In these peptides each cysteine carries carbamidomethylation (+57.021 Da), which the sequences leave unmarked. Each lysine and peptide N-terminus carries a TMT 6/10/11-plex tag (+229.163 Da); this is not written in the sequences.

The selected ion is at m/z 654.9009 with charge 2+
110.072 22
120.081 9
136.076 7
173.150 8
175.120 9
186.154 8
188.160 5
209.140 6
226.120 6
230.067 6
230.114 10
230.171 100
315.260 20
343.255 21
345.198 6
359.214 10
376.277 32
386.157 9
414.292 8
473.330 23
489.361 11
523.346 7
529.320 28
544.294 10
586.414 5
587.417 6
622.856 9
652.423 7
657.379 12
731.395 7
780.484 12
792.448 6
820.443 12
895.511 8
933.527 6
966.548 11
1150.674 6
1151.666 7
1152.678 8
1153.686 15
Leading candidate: IADQYLK, 99%
Modified residues: only the fixed ones; Formula: C55[13C]8H103N11[15N]2O16; Explained intensity: 58%; Protein: Protein CBP3, mitochondrial (CBP3, P21560); Species: Saccharomyces cerevisiae; Order taken from the database: none
Peaks accounted for:
m/z 136.076: imm(Y)
m/z 230.171: tag ion
m/z 315.260: a(1)
m/z 343.255: b(1)
m/z 376.277: y(1)
m/z 414.292: b(2)
m/z 489.361: y(2)
m/z 529.320: b(3)
m/z 652.423: y(3)
m/z 657.379: b(4)
m/z 780.484: y(4)
m/z 792.448: a(5)
m/z 820.443: b(5)
m/z 895.511: y(5)
m/z 933.527: b(6)
m/z 966.548: y(6)

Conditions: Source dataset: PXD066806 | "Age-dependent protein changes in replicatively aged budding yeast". Sampled organism(s): Saccharomyces cerevisiae. Experimental condition: strain: BY4743 (diploid); material: isolated nuclei. Proteins were proteolysed with trypsin. Instrument: Q Exactive.